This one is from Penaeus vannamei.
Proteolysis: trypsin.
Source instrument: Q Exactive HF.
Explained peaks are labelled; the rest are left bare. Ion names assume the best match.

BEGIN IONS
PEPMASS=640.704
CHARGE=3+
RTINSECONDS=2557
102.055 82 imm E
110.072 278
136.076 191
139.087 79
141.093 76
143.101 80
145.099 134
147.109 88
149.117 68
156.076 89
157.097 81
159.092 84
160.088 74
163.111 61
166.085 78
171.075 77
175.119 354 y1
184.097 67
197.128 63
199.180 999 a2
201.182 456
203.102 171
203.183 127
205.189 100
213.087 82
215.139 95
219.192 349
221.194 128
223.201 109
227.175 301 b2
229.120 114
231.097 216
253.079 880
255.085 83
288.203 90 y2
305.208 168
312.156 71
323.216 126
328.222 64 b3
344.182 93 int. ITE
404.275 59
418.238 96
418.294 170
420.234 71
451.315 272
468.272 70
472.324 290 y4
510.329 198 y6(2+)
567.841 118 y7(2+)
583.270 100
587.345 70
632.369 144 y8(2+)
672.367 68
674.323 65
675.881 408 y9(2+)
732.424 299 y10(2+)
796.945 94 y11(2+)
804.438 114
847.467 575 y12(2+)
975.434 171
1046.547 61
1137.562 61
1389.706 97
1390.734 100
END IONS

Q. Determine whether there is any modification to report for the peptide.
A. The answer is yes: an iTRAQ 8-plex tag on K9.

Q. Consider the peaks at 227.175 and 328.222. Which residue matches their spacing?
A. The two peaks differ by 101.047; this matches threonine (T), residue mass 101.048.

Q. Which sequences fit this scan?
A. LITELSEDK(itraq8)DAILR, 99%

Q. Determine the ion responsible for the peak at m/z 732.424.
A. At m/z 732.424: y10(2+), corresponding to the last 10 residues (LSEDKDAILR), charge 2+.

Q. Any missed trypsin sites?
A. 1 skipped, after K9.

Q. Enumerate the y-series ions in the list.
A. y1, y2, y4, y6, y7, y8, y9, y10, y11 and y12.